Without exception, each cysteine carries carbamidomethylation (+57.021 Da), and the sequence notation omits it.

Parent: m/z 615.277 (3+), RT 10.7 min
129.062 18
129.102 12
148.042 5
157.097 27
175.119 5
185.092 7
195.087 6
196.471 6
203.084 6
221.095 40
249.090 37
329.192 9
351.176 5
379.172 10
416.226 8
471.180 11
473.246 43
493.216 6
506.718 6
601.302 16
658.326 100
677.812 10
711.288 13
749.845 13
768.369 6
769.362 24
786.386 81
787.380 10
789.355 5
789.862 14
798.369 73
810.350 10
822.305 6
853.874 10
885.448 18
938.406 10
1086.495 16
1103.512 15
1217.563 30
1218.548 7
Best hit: M(ox)TPSGHNW(diox)VQGQGSGPR
Conf.: strong
Other candidates: none close
PTMs: oxidation on M1 and dioxidation on W8
Chemical formula: C75H114N26O27S
Share of listed intensity explained: 82%
Backbone bonds with an ion: 13 of 16
Protein: Elongation factor 3 (SMACR_03040, A0A8S8ZNZ7)
Order not shown by the fragments: M1-T2, S4-G5, G15-P16
Explained peaks:
129.062 18 unassigned
129.102 12 unassigned
148.042 5 unassigned
157.097 27 unassigned
175.119 5 y1
185.092 7 b2-CH4SO
195.087 6 internal GH
196.471 6 unassigned
203.084 6 unassigned
221.095 40 a2
249.090 37 b2
329.192 9 y3
351.176 5 unassigned
379.172 10 internal PSGH
416.226 8 y4
471.180 11 b8-H2O 2+
473.246 43 y5
493.216 6 internal PSGHN
506.718 6 unassigned
601.302 16 y6
658.326 100 y7
677.812 10 y12 2+
711.288 13 internal PSGHNW(diox)
749.845 13 y14 2+
768.369 6 y8-H2O
769.362 24 y8-NH3
786.386 81 y8
787.380 10 unassigned
789.355 5 y15-H2O 2+
789.862 14 y15-NH3 2+
798.369 73 y15 2+
810.350 10 unassigned
822.305 6 unassigned
853.874 10 unassigned
885.448 18 y9
938.406 10 unassigned
1086.495 16 y10-NH3
1103.512 15 y10
1217.563 30 y11
1218.548 7 unassigned

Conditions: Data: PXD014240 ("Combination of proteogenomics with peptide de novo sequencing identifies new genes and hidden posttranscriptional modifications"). The sample analysed here came from Sordaria macrospora. The sample: strain: R19027 (wild type); genotype: wild type; genome: PRJNA391581; material: mycelium; time: 7 days; medium: BMM liquid medium; method: trypsin digestion, pH 8. The proteins were cleaved with trypsin.